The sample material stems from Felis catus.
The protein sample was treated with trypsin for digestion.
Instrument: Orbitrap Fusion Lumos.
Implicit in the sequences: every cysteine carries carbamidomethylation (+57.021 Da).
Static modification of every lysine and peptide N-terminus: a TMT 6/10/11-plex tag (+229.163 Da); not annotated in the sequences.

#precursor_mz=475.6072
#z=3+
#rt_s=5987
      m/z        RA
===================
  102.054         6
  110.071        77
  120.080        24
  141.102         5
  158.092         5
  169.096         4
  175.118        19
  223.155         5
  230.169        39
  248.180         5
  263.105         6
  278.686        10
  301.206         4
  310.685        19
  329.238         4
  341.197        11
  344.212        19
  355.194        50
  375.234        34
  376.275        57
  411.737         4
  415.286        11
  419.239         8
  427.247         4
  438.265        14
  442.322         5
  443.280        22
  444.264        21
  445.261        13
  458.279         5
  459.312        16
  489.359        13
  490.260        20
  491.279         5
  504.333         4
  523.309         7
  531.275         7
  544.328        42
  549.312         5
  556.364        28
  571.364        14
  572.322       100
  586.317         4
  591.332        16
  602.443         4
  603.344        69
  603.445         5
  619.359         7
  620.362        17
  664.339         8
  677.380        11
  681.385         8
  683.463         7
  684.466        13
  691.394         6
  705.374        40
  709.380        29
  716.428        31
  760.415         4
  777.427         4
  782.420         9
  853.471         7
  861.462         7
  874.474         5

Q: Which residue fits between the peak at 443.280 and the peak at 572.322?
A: For a gap of 129.042, the match is glutamate (E), with residue mass 129.043.

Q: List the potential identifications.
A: NVEHILDSLR 0.99

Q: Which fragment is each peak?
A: y1 175.118 | y3 375.234 | y4 490.260 | y5 603.344 | y6 716.428 | y7^2 427.247 | b1 344.212 | b2 443.280 | b3 572.322 | b4 709.380 | b4^2 355.194 | b5^2 411.737 | y1-NH3 158.092 | y5-NH3 586.317 | a2 415.286 | a3 544.328 | a4 681.385 | imm. E 102.054 | imm. H 110.071 | tag ion 230.169

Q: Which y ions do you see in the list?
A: y1, y3, y4, y5, y6 and y7.

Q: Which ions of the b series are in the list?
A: b1, b2, b3, b4 and b5.

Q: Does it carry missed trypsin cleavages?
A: Zero.

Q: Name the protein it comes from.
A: NAD kinase 2, mitochondrial (NADK2, A0ABI7YD83), residues 121 to 130.